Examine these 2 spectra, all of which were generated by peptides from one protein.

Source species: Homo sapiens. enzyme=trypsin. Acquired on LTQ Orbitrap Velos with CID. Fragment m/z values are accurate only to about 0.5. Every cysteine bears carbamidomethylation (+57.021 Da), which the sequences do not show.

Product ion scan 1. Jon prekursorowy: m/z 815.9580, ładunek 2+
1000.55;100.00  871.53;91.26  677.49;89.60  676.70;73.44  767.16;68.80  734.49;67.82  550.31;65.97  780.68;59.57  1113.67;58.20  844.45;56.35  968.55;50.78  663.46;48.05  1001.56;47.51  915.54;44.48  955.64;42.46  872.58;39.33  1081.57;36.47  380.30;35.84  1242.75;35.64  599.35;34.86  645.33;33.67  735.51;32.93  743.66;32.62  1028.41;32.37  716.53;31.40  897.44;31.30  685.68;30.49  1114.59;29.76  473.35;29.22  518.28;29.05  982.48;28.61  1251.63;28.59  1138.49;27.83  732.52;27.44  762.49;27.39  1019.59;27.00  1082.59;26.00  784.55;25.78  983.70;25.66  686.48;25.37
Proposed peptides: {"FIQEIEHALGLGPAK[Label:13C(6)15N(2)]": 0.99}
Ion assignments:
1000.55;100.00[y10]  871.53;91.26[y9]  677.49;89.60[unknown]  676.70;73.44[unknown]  767.16;68.80[unknown]  734.49;67.82[y8]  550.31;65.97[y6]  780.68;59.57[unknown]  1113.67;58.20[y11]  844.45;56.35[unknown]  968.55;50.78[b8]  663.46;48.05[y7]  1001.56;47.51[y10 isotope]  915.54;44.48[unknown]  955.64;42.46[unknown]  872.58;39.33[y9 isotope]  1081.57;36.47[b9]  380.30;35.84[y4]  1242.75;35.64[y12]  599.35;34.86[unknown]  645.33;33.67[unknown]  735.51;32.93[y8 isotope]  743.66;32.62[unknown]  1028.41;32.37[unknown]  716.53;31.40[unknown]  897.44;31.30[b7]  685.68;30.49[unknown]  1114.59;29.76[y11 isotope]  473.35;29.22[unknown]  518.28;29.05[b4]  982.48;28.61[y10-H2O]  1251.63;28.59[b11]  1138.49;27.83[b10]  732.52;27.44[a6]  762.49;27.39[unknown]  1019.59;27.00[unknown]  1082.59;26.00[b9 isotope]  784.55;25.78[unknown]  983.70;25.66[unknown]  686.48;25.37[unknown]

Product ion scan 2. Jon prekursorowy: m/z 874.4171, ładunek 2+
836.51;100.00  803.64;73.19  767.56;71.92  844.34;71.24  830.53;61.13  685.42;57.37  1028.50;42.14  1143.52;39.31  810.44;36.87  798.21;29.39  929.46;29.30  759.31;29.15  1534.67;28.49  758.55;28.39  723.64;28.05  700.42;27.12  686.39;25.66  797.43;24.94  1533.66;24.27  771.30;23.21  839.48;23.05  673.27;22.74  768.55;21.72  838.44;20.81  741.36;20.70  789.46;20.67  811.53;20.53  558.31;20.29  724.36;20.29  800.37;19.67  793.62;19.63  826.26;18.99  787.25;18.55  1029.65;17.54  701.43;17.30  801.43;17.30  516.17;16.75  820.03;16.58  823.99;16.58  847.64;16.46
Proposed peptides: {"TLSTSDDVEDR[Label:13C(6)]ENEK[Label:2H(4)]": 0.99}
Ion assignments:
836.51;100.00[unknown]  803.64;73.19[unknown]  767.56;71.92[y13++]  844.34;71.24[unknown]  830.53;61.13[unknown]  685.42;57.37[y5]  1028.50;42.14[y8]  1143.52;39.31[y9]  810.44;36.87[unknown]  798.21;29.39[unknown]  929.46;29.30[y7]  759.31;29.15[unknown]  1534.67;28.49[y13 isotope]  758.55;28.39[unknown]  723.64;28.05[unknown]  700.42;27.12[unknown]  686.39;25.66[y5 isotope]  797.43;24.94[unknown]  1533.66;24.27[y13]  771.30;23.21[unknown]  839.48;23.05[unknown]  673.27;22.74[y11++]  768.55;21.72[unknown]  838.44;20.81[unknown]  741.36;20.70[unknown]  789.46;20.67[unknown]  811.53;20.53[unknown]  558.31;20.29[unknown]  724.36;20.29[unknown]  800.37;19.67[y6]  793.62;19.63[unknown]  826.26;18.99[unknown]  787.25;18.55[unknown]  1029.65;17.54[y8 isotope]  701.43;17.30[unknown]  801.43;17.30[unknown]  516.17;16.75[unknown]  820.03;16.58[unknown]  823.99;16.58[y14++]  847.64;16.46[unknown]

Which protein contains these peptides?
Exocyst complex component 4 (EXOC4, Q96A65).

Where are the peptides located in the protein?
TLSTSDDVEDRENEK (30-44), FIQEIEHALGLGPAK (506-520).

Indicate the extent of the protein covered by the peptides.
A total of 30 of 974 residues (3%).